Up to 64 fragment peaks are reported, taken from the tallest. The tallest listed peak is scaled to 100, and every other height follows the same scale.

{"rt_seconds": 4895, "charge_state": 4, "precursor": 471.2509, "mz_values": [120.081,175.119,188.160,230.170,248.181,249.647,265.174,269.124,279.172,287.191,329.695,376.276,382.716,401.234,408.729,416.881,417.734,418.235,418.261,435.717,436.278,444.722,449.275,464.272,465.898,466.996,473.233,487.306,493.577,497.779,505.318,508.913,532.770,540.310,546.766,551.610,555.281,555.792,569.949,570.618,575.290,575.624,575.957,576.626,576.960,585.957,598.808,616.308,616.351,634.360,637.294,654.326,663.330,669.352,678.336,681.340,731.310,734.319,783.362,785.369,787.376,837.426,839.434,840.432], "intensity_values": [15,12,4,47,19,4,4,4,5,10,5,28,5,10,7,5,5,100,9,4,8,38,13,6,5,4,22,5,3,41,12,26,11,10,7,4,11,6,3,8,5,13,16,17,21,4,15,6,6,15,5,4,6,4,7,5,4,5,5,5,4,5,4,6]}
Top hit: (tmt)-GNRESDGFREEK(tmt), 99%
Formula: C73[13C]8H130N22[15N]2O27 | Calculated mass: 1880.9746 Da | Precursor error: -0.1 ppm | Intensity explained: 44% | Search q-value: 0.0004 | Source protein: Bcl-2-associated transcription factor 1 (BCLAF1, Q9NYF8) | Protein positions: 446-457 | Neutral mass: 1880.974 Da
Peaks accounted for: 376.276 [y_1], 505.318 [y_2], 634.360 [y_3], 497.779 [y_6++], 598.808 [y_8++], 663.330 [y_9++], 287.191 [b_1], 401.234 [b_2], 279.172 [b_3++], 444.722 [b_6++], 473.233 [b_7++], 546.766 [b_8++], 416.881 [b_9+++], 487.306 [y_2-H2O], 616.351 [y_3-H2O], 654.326 [y_9-H2O++], 540.310 [b_3-NH3], 669.352 [b_4-NH3], 435.717 [b_6-H2O++], 616.308 [b_9-NH3++], 466.996 [parent-NH3++++], 120.081 [imm F], 230.170 [intact tag]

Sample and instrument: The sample analysed here came from Homo sapiens. Experimental condition: material: lung tissue; clinical group: never-smoker lung adenocarcinoma without EGFR or ALK alteration; extract: tryptic peptides, high-pH reversed-phase fraction, global proteome; fraction: 18. Proteolysis was carried out with trypsin. Recorded with HCD fragmentation (instrument: Q Exactive).